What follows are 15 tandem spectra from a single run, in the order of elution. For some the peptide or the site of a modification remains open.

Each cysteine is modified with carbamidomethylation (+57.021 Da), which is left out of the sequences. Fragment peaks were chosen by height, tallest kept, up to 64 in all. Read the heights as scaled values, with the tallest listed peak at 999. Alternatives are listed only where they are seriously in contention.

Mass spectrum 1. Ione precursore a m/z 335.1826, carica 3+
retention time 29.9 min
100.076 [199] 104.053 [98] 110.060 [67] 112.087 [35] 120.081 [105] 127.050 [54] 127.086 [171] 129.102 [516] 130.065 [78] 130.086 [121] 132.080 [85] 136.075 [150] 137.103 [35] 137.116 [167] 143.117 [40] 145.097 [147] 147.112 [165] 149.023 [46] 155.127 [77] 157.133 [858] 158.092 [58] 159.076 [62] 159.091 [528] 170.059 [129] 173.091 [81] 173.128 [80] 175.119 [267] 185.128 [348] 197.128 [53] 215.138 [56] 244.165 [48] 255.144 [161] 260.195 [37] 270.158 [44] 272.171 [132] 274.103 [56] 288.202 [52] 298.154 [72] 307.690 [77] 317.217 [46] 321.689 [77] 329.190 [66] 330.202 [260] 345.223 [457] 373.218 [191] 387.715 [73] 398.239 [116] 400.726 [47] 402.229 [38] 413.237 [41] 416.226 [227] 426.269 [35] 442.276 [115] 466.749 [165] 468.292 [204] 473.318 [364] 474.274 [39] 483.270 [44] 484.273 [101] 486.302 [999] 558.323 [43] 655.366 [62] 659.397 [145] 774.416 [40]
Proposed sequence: ATGDWKGLR
Estimated confidence: near certain, 99%
Backbone bonds with an ion: 8 of 8
Taxon: Homo sapiens
Observed mass: 1002.526 Da
Order not fixed by the main ion series: none
Interpreted peaks: 175.119: y1 | 288.202: y2 | 345.223: y3 | 473.318: y4 | 659.397: y5 | 330.202: y5(2+) | 774.416: y6 | 387.715: y6(2+) | 416.226: y7(2+) | 466.749: y8(2+) | 173.091: b2 | 158.092: y1-NH3 | 321.689: y5-NH3(2+) | 145.097: a2 | 274.103: int. TGD | 112.087: imm. R-NH3 | 159.091: imm. W

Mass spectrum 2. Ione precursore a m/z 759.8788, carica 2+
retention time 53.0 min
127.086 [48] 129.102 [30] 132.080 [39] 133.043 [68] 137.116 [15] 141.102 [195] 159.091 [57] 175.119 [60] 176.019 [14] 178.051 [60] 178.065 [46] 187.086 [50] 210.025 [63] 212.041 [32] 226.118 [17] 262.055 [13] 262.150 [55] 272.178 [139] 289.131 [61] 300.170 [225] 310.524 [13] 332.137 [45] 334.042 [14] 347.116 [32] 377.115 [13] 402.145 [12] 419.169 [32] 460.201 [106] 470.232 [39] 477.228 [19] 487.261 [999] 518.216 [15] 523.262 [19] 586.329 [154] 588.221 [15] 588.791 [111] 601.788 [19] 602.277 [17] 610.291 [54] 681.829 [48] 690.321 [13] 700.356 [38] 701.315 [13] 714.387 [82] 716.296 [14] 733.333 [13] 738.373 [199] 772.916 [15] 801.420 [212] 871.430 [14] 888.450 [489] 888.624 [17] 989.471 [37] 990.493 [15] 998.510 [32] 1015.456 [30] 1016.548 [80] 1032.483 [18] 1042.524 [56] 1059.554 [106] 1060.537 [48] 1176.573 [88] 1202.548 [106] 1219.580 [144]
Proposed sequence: LWCK[Carbamyl]SSQVPQSR
Estimated confidence: very likely, 85%
Also possible: [Carbamyl]-LWCKSSQVPQSR (long shot, 15%)
Backbone bonds with an ion: 9 of 11
Taxon: Homo sapiens
Observed mass: 1517.743 Da
Order not fixed by the main ion series: L1-W2, P9-Q10
Interpreted peaks for the leading candidate: 175.119: y1 | 262.150: y2 | 487.261: y4 | 586.329: y5 | 714.387: y6 | 801.420: y7 | 888.450: y8 | 1059.554: y9 | 1219.580: y10 | 610.291: y10(2+) | 300.170: b2 | 460.201: b3 | 1032.483: b8 | 470.232: y4-NH3 | 871.430: y8-NH3 | 1042.524: y9-NH3 | 1202.548: y10-NH3 | 1015.456: b8-NH3 | 272.178: a2 | 226.118: int. PQ | 332.137: int. CK[Carbamyl] | 347.116: int. WC | 419.169: int. CK[Carbamyl]S | 518.216: int. WCK[Carbamyl] | 133.043: imm. C(cam) | 159.091: imm. W

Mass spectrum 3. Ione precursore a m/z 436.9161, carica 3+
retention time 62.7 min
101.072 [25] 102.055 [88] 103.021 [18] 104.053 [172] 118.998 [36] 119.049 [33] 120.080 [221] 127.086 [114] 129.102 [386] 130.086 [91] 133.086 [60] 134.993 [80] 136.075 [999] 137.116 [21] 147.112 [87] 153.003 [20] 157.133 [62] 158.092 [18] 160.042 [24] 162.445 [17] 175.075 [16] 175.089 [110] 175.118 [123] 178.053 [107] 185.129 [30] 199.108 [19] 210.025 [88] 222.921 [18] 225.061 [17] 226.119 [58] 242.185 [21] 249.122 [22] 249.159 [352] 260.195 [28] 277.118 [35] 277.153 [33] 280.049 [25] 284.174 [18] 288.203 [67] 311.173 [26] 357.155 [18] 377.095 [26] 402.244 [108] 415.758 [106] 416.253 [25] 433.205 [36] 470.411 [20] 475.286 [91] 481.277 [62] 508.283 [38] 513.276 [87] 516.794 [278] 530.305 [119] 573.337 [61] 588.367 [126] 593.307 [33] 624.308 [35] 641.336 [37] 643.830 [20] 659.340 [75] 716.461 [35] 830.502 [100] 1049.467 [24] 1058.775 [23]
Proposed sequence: YLAMNKLTNIK
Estimated confidence: near certain, 99%
Backbone bonds with an ion: 9 of 10
Taxon: Homo sapiens
Observed mass: 1307.726 Da
Order not fixed by the main ion series: T8-N9
Interpreted peaks: 147.112: y1 | 260.195: y2 | 475.286: y4 | 588.367: y5 | 716.461: y6 | 830.502: y7 | 415.758: y7(2+) | 481.277: y8(2+) | 516.794: y9(2+) | 573.337: y10(2+) | 277.153: b2 | 129.102: y1-H2O | 130.086: y1-NH3 | 242.185: y2-H2O | 508.283: y9-NH3(2+) | 249.159: a2 | 157.133: int. LA-CO | 185.129: int. LA | 104.053: imm. M | 136.075: imm. Y

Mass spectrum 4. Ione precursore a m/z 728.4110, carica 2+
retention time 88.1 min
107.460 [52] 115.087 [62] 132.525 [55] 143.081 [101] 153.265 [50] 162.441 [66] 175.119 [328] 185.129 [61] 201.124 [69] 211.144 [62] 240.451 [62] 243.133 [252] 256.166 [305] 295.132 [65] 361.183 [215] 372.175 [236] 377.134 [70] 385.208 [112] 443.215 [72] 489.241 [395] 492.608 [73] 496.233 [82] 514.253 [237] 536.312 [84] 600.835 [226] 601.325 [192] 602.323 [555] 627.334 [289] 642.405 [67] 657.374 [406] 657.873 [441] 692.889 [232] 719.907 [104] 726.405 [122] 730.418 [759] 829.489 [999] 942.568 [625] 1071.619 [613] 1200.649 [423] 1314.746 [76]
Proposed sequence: AALEELVKLQGER
Estimated confidence: near certain, 99%
Backbone bonds with an ion: 11 of 12
Taxon: Homo sapiens
Observed mass: 1454.807 Da
Order not fixed by the main ion series: G11-E12
Interpreted peaks: 175.119: y1 | 361.183: y3 | 489.241: y4 | 602.323: y5 | 730.418: y6 | 829.489: y7 | 942.568: y8 | 1071.619: y9 | 536.312: y9(2+) | 1200.649: y10 | 600.835: y10(2+) | 657.374: y11(2+) | 692.889: y12(2+) | 143.081: b2 | 256.166: b3 | 385.208: b4 | 514.253: b5 | 627.334: b6 | 726.405: b7 | 496.233: b5-H2O | 115.087: a2 | 719.907: prec-NH3(2+) | 185.129: int. AL | 243.133: int. LE | 372.175: int. LEE | 443.215: int. ALEE | 657.873: y11(2+) iso1

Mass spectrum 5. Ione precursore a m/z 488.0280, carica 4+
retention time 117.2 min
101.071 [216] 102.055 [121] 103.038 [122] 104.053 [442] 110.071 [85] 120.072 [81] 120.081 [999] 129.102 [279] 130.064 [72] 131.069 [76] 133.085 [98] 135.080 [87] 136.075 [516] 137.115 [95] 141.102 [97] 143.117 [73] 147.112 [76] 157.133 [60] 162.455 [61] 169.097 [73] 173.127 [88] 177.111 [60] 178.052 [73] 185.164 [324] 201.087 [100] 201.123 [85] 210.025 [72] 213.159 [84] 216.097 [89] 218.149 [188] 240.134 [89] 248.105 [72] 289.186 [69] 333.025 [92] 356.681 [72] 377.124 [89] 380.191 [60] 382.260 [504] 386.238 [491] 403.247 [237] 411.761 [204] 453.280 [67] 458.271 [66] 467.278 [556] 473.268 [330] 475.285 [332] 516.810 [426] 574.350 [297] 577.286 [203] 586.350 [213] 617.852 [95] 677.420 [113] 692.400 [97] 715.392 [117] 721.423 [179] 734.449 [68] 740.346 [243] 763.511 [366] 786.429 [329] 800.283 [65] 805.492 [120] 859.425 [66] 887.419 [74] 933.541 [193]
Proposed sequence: KAIHELIQVMAELSPAAK
Estimated confidence: near certain, 99%
Backbone bonds with an ion: 12 of 17
Taxon: Homo sapiens
Observed mass: 1948.083 Da
Order not fixed by the main ion series: K1-L6
Interpreted peaks: 147.112: y1 | 218.149: y2 | 289.186: y3 | 386.238: y4 | 473.268: y5 | 586.350: y6 | 715.392: y7 | 786.429: y8 | 692.400: b6 | 805.492: b7 | 403.247: b7(2+) | 933.541: b8 | 467.278: b8(2+) | 516.810: b9(2+) | 617.852: b11(2+) | 129.102: y1-H2O | 201.123: y2-NH3 | 458.271: b8-H2O(2+) | 240.134: int. PAA | 380.191: int. IHE | 101.071: imm. Q | 102.055: imm. E | 104.053: imm. M | 110.071: imm. H

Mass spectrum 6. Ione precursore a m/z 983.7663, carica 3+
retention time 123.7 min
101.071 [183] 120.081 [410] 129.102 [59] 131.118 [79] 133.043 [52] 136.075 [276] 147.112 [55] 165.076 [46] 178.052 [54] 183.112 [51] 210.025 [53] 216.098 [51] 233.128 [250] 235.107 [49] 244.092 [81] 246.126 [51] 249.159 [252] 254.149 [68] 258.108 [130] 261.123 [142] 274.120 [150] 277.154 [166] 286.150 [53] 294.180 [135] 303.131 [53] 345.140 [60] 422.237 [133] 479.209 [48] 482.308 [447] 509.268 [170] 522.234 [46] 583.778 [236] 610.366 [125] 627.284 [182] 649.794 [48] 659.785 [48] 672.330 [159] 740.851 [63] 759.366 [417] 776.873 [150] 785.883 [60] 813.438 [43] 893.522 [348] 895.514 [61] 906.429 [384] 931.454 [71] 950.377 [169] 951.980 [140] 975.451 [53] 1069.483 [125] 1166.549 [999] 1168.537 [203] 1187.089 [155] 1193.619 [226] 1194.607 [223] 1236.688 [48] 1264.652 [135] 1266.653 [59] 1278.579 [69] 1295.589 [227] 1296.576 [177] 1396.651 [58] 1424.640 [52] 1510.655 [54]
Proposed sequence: [Carbamyl]-LCAGTGENKCAFSSQEPYFSYSGAFK
Estimated confidence: likely, 80%
Also possible: LCAGTGENK[Carbamyl]CAFSSQEPYFSYSGAFK (long shot, 5%)
Taxon: Homo sapiens
Observed mass: 2948.277 Da
Interpreted peaks for the leading candidate: 147.112: y1 | 294.180: y2 | 183.112: y3(2+) | 422.237: y4 | 509.268: y5 | 672.330: y6 | 759.366: y7 | 906.429: y8 | 1069.483: y9 | 1166.549: y10 | 583.778: y10(2+) | 1295.589: y11 | 277.154: y2-NH3 | 479.209: b9-NH3(2+) | 129.102: a1 | 216.098: int. SQ | 233.128: int. PY-CO | 235.107: int. FS | 244.092: int. EN | 258.108: int. QE | 261.123: int. PY | 303.131: int. SSQ | 345.140: int. SQE | 101.071: imm. Q | 120.081: imm. F | 133.043: imm. C(cam) | 136.075: imm. Y

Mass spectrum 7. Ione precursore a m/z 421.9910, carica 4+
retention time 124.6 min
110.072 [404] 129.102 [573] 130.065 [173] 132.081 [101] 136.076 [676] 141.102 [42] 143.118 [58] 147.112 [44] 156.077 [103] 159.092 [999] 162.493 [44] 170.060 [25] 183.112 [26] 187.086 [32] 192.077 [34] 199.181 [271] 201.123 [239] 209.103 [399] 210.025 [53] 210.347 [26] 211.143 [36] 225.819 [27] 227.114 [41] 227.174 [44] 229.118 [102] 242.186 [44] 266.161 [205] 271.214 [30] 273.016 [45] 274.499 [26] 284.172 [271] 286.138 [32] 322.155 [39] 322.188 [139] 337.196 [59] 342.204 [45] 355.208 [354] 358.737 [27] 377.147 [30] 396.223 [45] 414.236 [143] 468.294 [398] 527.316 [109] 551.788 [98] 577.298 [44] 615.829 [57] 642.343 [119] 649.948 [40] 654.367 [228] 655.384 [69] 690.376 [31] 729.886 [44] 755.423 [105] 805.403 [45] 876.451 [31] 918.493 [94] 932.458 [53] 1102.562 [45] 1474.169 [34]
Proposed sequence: ILDIKGIDYWLAHK
Estimated confidence: near certain, 99%
Backbone bonds with an ion: 10 of 13
Taxon: Homo sapiens
Observed mass: 1683.935 Da
Order not fixed by the main ion series: G6-I7, D8-Y9
Interpreted peaks: 147.112: y1 | 284.172: y2 | 355.208: y3 | 468.294: y4 | 654.367: y5 | 932.458: y7 | 1102.562: y9 | 551.788: y9(2+) | 615.829: y10(2+) | 729.886: y12(2+) | 227.174: b2 | 342.204: b3 | 129.102: y1-H2O | 266.161: y2-H2O | 337.196: y3-H2O | 199.181: a2 | 201.123: int. LD-CO | 209.103: int. AH | 229.118: int. LD | 242.186: int. IK | 286.138: int. GID | 322.188: int. LAH | 414.236: int. DIKG | 110.072: imm. H | 136.076: imm. Y | 159.092: imm. W

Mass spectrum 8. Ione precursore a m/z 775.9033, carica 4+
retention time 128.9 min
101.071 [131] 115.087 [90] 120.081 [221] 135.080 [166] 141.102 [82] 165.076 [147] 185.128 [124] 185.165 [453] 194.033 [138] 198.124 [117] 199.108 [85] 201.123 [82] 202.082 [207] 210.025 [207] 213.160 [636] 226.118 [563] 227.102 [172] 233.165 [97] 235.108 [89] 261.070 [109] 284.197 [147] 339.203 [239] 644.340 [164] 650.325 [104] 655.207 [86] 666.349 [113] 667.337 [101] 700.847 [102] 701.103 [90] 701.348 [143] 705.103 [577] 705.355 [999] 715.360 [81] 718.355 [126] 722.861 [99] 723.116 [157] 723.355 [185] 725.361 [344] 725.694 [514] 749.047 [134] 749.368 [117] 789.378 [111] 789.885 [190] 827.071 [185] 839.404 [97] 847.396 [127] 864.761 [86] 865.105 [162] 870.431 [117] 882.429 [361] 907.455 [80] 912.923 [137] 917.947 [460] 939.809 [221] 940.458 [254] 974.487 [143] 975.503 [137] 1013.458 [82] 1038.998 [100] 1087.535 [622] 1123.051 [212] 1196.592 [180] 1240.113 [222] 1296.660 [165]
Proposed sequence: VLAPQISFAPEIASEEERKGMVAAWSQR
Estimated confidence: very likely, 90%
Backbone bonds with an ion: 13 of 27
Taxon: Homo sapiens
Observed mass: 3099.584 Da
Order not fixed by the main ion series: V1-L2, S14-V22, A23-R28
Interpreted peaks: 718.355: y6 | 882.429: y15(2+) | 917.947: y16(2+) | 974.487: y17(2+) | 1038.998: y18(2+) | 1087.535: y19(2+) | 725.361: y19(3+) | 1123.051: y20(2+) | 749.047: y20(3+) | 1196.592: y21(2+) | 1240.113: y22(2+) | 827.071: y22(3+) | 1296.660: y23(2+) | 864.761: y23(3+) | 907.455: y24(3+) | 939.809: y25(3+) | 705.103: y25(4+) | 722.861: y26(4+) | 213.160: b2 | 284.197: b3 | 975.503: b18-H2O(2+) | 185.165: a2 | 185.128: int. LA | 198.124: int. PQ-CO | 199.108: int. PE-CO | 201.123: int. IS | 226.118: int. PQ | 227.102: int. PE | 235.108: int. SF | 339.203: int. PQI | 644.340: int. PQISFA | 101.071: imm. Q | 120.081: imm. F | 705.355: y25(4+) iso1 | 723.116: y26(4+) iso1 | 725.694: y19(3+) iso1

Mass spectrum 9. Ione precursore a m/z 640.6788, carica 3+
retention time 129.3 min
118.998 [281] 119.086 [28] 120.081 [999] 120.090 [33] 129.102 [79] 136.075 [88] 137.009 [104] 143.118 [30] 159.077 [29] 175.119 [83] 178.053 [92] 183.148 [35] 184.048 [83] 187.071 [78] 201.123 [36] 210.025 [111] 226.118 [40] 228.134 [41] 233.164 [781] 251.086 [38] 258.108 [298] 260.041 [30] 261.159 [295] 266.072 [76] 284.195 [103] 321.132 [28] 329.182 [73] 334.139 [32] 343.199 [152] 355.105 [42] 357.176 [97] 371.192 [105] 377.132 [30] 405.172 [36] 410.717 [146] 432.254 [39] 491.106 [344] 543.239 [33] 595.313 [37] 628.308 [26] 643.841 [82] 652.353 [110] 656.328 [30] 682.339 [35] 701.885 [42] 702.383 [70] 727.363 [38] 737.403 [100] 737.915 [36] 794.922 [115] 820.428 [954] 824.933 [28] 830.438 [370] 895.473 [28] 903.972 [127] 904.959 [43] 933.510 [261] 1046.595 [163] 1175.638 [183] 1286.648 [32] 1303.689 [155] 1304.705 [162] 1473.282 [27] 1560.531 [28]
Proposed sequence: LFADAVQELLPQYKER
Estimated confidence: near certain, 99%
Backbone bonds with an ion: 13 of 15
Taxon: Homo sapiens
Observed mass: 1919.015 Da
Order not fixed by the main ion series: P11-Q12, K14-E15
Interpreted peaks: 175.119: y1 | 432.254: y3 | 595.313: y4 | 820.428: y6 | 410.717: y6(2+) | 933.510: y7 | 1046.595: y8 | 1175.638: y9 | 1303.689: y10 | 652.353: y10(2+) | 701.885: y11(2+) | 737.403: y12(2+) | 794.922: y13(2+) | 830.438: y14(2+) | 903.972: y15(2+) | 261.159: b2 | 643.841: y10-NH3(2+) | 233.164: a2 | 159.077: int. AD-CO | 187.071: int. AD | 226.118: int. PQ | 228.134: int. VQ | 258.108: int. QE | 334.139: int. FAD | 357.176: int. VQE | 371.192: int. QEL | 405.172: int. FADA | 120.081: imm. F | 136.075: imm. Y | 702.383: y11(2+) iso1

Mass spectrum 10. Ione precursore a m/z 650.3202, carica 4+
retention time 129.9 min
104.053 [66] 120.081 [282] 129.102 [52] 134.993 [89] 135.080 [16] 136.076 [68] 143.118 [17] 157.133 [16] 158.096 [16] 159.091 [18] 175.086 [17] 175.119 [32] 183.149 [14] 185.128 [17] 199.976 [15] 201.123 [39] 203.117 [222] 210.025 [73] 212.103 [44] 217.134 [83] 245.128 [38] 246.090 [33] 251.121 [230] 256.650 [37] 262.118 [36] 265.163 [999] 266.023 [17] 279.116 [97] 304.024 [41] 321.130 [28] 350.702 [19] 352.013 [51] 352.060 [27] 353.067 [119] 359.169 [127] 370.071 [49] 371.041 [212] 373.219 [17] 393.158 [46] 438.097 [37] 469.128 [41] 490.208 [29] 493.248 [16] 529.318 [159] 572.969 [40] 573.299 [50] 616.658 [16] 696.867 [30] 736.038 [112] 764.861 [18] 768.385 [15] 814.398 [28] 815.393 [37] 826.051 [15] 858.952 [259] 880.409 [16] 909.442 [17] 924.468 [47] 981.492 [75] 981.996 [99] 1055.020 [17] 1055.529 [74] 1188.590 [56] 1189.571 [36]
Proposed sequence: FMNPFNMPNLYQKLESDPRTR
Estimated confidence: very likely, 90%
Backbone bonds with an ion: 9 of 20
Taxon: Homo sapiens
Observed mass: 2597.252 Da
Order not fixed by the main ion series: F1-M2, P8-L10, Y11-D17, P18-T20
Interpreted peaks: 175.119: y1 | 529.318: y4 | 265.163: y4(2+) | 696.867: y11(2+) | 858.952: y14(2+) | 572.969: y14(3+) | 924.468: y15(2+) | 616.658: y15(3+) | 981.492: y16(2+) | 1055.020: y17(2+) | 736.038: y18(3+) | 279.116: b2 | 393.158: b3 | 490.208: b4 | 256.650: y4-NH3(2+) | 251.121: a2 | 212.103: int. NP | 217.134: int. PF-CO | 245.128: int. PF | 246.090: int. MN | 262.118: int. FN | 359.169: int. NPF | 104.053: imm. M | 120.081: imm. F | 136.076: imm. Y | 573.299: y14(3+) iso1 | 981.996: y16(2+) iso1

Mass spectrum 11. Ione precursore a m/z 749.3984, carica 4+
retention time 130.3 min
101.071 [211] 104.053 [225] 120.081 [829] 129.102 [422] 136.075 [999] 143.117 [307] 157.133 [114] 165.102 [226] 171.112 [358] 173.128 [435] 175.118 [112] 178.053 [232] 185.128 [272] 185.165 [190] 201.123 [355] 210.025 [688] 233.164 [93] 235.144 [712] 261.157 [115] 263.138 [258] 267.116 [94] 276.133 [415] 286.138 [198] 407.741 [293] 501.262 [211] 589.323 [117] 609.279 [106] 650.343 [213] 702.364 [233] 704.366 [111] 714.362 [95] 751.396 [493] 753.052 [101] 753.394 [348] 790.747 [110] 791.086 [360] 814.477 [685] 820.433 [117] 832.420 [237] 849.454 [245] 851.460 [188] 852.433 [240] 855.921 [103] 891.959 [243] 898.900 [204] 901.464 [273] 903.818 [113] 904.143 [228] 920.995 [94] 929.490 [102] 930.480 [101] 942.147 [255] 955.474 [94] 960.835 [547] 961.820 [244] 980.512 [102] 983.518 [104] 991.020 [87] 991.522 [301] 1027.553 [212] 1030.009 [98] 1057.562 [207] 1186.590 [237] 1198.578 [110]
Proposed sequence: IGDYVQQHGGVSLVEQLLQDPKLSQNK selected as M+1
Estimated confidence: very likely, 90%
Backbone bonds with an ion: 9 of 26
Taxon: Homo sapiens
Observed mass: 2993.564 Da (M+1 peak)
Order not fixed by the main ion series: Y4-Q16, P21-K22, L23-Q25, N26-K27
Interpreted peaks: 261.157: y2 | 589.323: y5 | 814.477: y7 | 407.741: y7(2+) | 929.490: y8 | 1057.562: y9 | 960.835: y26(3+) | 171.112: b2 | 286.138: b3 | 855.921: b16(2+) | 129.102: y1-H2O | 143.117: a2 | 101.071: imm. Q | 136.075: imm. Y

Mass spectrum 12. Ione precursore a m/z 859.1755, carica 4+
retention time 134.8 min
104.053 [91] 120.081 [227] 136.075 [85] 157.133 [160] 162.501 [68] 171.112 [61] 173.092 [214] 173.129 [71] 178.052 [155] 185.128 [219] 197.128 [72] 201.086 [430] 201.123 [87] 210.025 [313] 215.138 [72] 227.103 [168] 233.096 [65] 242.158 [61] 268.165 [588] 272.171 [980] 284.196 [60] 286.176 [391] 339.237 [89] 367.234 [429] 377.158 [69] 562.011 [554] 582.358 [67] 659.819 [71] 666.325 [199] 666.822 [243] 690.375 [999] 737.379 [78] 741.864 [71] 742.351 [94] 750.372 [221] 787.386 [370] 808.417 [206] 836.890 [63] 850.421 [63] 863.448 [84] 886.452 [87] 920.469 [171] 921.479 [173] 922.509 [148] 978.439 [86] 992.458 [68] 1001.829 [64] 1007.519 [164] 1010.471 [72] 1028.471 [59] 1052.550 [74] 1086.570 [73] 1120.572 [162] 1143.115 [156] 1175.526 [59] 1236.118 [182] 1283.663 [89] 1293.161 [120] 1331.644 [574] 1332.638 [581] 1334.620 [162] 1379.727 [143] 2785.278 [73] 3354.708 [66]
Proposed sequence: AEMTCSGILPIDQMRDHVPPVSLVCQNIPR
Estimated confidence: very likely, 90%
Backbone bonds with an ion: 7 of 29
Taxon: Homo sapiens
Observed mass: 3432.673 Da
Order not fixed by the main ion series: A1-E2, M3-H17, P19-V21, S22-L23, C25-I28, P29-R30
Interpreted peaks: 272.171: y2 | 787.386: y6 | 886.452: y7 | 1086.570: y9 | 690.375: y12(2+) | 201.086: b2 | 978.439: b17(2+) | 1283.663: y22-H2O(2+) | 173.092: a2 | 284.196: int. GIL | 104.053: imm. M

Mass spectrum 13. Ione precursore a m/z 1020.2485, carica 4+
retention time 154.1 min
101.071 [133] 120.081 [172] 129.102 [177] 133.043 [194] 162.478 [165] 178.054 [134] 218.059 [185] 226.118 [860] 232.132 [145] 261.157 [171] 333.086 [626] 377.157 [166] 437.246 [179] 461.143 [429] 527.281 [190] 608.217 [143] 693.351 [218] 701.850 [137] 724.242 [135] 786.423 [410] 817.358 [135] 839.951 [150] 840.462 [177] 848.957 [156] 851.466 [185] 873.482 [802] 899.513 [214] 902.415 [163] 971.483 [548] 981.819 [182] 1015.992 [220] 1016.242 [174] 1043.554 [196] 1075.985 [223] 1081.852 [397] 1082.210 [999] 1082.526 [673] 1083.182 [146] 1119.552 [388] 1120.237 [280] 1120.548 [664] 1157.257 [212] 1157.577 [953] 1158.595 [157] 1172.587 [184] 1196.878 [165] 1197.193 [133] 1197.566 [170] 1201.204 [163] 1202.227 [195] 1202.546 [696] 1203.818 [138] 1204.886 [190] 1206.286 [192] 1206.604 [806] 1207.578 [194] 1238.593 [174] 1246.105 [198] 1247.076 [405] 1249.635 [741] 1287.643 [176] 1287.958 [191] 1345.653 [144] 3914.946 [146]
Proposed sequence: CGDGAFLLTTTPRPVIVEPMEQFDDEDGLPEKLMQK selected as M+1
Estimated confidence: very likely, 85%
Backbone bonds with an ion: 10 of 35
Taxon: Homo sapiens
Observed mass: 4076.965 Da (M+1 peak)
Order not fixed by the main ion series: C1-G2, G4-A5, T9-V15, I16-D24, E26-L29, P30-K36
Interpreted peaks: 873.482: y7 | 437.246: y7(2+) | 1287.643: y11 | 701.850: y12(2+) | 1246.105: y21(2+) | 1081.852: y28(3+) | 1119.552: y29(3+) | 1157.257: y30(3+) | 1206.286: y31(3+) | 218.059: b2 | 333.086: b3 | 461.143: b5 | 608.217: b6 | 129.102: y1-H2O | 133.043: a1 | 101.071: imm. Q | 120.081: imm. F

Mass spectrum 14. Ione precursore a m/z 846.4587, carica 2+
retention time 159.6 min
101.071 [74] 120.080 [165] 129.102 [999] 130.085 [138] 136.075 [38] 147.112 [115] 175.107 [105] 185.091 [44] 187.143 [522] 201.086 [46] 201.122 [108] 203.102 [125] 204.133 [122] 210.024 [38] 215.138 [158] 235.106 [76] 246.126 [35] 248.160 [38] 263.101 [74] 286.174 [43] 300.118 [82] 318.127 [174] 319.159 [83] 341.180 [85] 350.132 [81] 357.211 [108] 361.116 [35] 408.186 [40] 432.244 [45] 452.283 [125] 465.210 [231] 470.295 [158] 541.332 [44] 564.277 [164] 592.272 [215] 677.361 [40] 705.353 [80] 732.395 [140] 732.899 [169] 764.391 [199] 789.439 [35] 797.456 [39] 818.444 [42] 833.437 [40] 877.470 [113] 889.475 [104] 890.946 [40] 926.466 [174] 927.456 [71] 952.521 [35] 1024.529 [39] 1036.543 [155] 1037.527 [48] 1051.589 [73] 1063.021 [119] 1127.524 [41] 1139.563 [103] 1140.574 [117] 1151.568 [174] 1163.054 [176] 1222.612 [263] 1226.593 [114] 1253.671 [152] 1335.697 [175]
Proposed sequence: DLKLADFALLCLDGK
Estimated confidence: near certain, 99%
Backbone bonds with an ion: 13 of 14
Taxon: Homo sapiens
Observed mass: 1690.903 Da
Order not fixed by the main ion series: D1-L2
Interpreted peaks: 147.112: y1 | 204.133: y2 | 319.159: y3 | 432.244: y4 | 592.272: y5 | 705.353: y6 | 818.444: y7 | 889.475: y8 | 1036.543: y9 | 1151.568: y10 | 1222.612: y11 | 1335.697: y12 | 732.395: y13(2+) | 357.211: b3 | 470.295: b4 | 541.332: b5 | 129.102: y1-H2O | 130.085: y1-NH3 | 452.283: b4-H2O | 764.391: b14-H2O(2+) | 201.122: a2 | 120.080: imm. F | 732.899: y13(2+) iso1

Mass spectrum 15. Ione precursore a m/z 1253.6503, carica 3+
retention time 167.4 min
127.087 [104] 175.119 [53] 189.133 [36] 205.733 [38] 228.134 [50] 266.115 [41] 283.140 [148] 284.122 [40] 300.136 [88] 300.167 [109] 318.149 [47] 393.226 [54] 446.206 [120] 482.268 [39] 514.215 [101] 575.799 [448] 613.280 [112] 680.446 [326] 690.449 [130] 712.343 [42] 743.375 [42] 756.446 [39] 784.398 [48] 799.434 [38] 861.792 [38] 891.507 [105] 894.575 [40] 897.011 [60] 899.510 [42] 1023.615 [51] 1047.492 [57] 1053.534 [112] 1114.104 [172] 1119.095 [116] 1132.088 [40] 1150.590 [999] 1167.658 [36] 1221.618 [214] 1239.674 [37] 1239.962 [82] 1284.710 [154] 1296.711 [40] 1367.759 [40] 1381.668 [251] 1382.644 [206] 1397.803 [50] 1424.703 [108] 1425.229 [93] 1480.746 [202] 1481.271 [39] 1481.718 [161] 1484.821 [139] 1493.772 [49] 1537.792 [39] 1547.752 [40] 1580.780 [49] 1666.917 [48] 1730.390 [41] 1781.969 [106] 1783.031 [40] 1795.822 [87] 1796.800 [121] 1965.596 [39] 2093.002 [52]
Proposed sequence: [Carbamyl]-KQSLGELIGTLNAAKVPADTEVVCAPPTAYIDFAR
Estimated confidence: very likely, 85%
Backbone bonds with an ion: 11 of 34
Taxon: Homo sapiens
Observed mass: 3757.929 Da
Order not fixed by the main ion series: K1-Q2, S3-L7, I8-V16, P17-V22, P27-A29, Y30-D32, F33-A34
Interpreted peaks: 175.119: y1 | 393.226: y3 | 784.398: y6 | 1053.534: y9 | 1150.590: y10 | 575.799: y10(2+) | 1221.618: y11 | 1381.668: y12 | 1480.746: y13 | 2093.002: y19 | 1730.390: y33(2+) | 300.167: b2 | 799.434: b7 | 283.140: b2-NH3 | 482.268: b4-H2O | 228.134: int. LN | 284.122: int. PAD | 514.215: int. PADTE | 613.280: int. PADTEV

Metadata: Organism of origin: Homo sapiens. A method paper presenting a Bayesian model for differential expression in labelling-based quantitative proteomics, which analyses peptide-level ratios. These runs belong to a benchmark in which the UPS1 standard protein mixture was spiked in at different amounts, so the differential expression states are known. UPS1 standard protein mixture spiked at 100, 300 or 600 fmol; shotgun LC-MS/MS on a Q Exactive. Recorded for this sample: material: UPS1 protein standard spike-in; dose: 300 fmol UPS1; method: Q Exactive shotgun LC-MS/MS. Proteins were cut into peptides with trypsin. Fragmentation method: HCD.